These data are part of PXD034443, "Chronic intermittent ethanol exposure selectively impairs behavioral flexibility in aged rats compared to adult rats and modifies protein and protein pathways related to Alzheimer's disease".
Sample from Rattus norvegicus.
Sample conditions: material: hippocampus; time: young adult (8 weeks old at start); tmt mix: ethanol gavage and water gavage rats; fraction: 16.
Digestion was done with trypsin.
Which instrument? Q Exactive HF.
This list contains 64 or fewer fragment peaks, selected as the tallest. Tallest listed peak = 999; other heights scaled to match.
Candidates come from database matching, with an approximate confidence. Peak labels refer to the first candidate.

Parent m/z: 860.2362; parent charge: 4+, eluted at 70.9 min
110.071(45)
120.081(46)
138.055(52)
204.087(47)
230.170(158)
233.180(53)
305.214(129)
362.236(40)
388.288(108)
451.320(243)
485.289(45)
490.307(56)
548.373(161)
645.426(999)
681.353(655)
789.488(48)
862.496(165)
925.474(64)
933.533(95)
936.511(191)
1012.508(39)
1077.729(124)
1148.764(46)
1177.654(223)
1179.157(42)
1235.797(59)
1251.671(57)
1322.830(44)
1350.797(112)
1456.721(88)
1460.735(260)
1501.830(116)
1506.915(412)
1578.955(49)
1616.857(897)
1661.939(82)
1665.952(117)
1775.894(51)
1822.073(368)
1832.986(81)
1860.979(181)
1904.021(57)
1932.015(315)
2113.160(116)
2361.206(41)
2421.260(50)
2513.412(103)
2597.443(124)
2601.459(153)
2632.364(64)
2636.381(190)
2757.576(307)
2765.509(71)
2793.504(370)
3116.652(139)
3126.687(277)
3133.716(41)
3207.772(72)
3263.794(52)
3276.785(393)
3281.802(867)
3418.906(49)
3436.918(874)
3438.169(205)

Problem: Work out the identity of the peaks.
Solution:
451.32 → y1
548.37 → y2
645.43 → y3
1077.73 → y4
1148.76 → y5
1235.80 → y6
1322.83 → y7
1506.92 → y9
1822.07 → y12
2757.58 → y18
362.24 → b1
681.35 → b4
925.47 → b6
1012.51 → b7
1501.83 → b9
1616.86 → b10
1860.98 → b12
1932.02 → b13
2361.21 → b18
2793.50 → b19
1832.99 → a12
1904.02 → a13
2765.51 → a19
862.50 → internal PSSSAK(+304.21)
936.51 → internal PFSGK(+304.21)D
120.08 → immonium F
305.21 → tag ion

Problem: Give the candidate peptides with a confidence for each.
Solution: (+304.21)-GFGDPFSGK(+304.21)DPFAPSSSAK(+304.21)PPK(+304.21), secure

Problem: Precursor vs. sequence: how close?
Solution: Using the theoretical m/z of 860.2357, one obtains an error of +0.6 ppm.

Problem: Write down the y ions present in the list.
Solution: y1, y2, y3, y4, y5, y6, y7, y9, y12 and y18.